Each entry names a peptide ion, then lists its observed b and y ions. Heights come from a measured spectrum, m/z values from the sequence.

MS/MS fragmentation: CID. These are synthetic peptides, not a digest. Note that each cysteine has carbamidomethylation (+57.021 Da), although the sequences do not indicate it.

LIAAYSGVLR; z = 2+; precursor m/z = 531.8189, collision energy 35
175.119	3	y1
227.175	26	b2
288.203	5	y2
298.213	10	b3
347.698	1	y6++
369.250	11	b4
387.271	2	y3
418.735	6	y8++
444.293	13	y4
475.277	8	y9++
619.345	7	b6
676.366	2	b7
694.388	31	y6
765.425	19	y7
775.435	3	b8
836.462	100	y8
888.519	3	b9
949.547	1	y9

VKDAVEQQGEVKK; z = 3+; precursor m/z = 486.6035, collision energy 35
147.113	7	y1
187.642	7	y3++
228.171	44	b2
257.155	7	b5++
275.208	10	y2
280.674	6	y5++
321.676	7	b6++
343.198	22	b3
344.703	6	y6++
374.276	23	y3
385.706	14	b7++
408.732	34	y7++
414.235	15	b4
449.735	6	b8++
473.254	23	y8++
503.319	8	y4
513.303	28	b5
522.788	43	y9++
542.767	12	b10++
558.306	57	y10++
560.340	99	y5
592.301	2	b11++
615.820	8	y11++
642.346	33	b6
656.349	9	b12++
679.867	100	y12++
688.399	36	y6
770.404	15	b7
816.457	14	y7
898.463	3	b8
945.500	13	y8
1044.568	1	y9
1084.527	7	b10
1183.595	9	b11

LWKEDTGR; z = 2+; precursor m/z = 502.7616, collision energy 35
175.119	2	y1
300.171	33	b2
333.188	29	y3
353.180	43	y6++
428.266	4	b3
446.220	40	y7++
448.215	13	y4
557.308	7	b4
577.258	53	y5
672.335	20	b5
705.353	100	y6
891.432	2	y7

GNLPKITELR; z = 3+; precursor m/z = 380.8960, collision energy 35
172.072	15	b2
175.119	1	y1
259.650	6	y4++
285.156	13	b3
288.203	7	y2
312.197	1	b6++
316.192	1	y5++
362.721	3	b7++
417.246	11	y3
427.243	1	b8++
428.766	100	y7++
485.308	43	y8++
518.293	7	y4

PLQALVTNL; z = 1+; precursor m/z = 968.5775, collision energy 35
339.203	24	b3
410.240	17	b4
523.324	48	b5
559.345	2	y5
622.392	100	b6
630.382	4	y6
723.440	56	b7
758.441	6	y7
837.483	49	b8
871.525	2	y8

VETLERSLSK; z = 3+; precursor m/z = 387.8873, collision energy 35
229.118	15	b2
360.206	1	y6++
416.748	4	y7++
467.272	100	y8++
531.793	33	y9++

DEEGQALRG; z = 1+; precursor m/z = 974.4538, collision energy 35
544.320	1	y5
601.342	39	y6
630.237	3	b6
730.384	37	y7
743.321	1	b7
859.427	100	y8
899.422	10	b8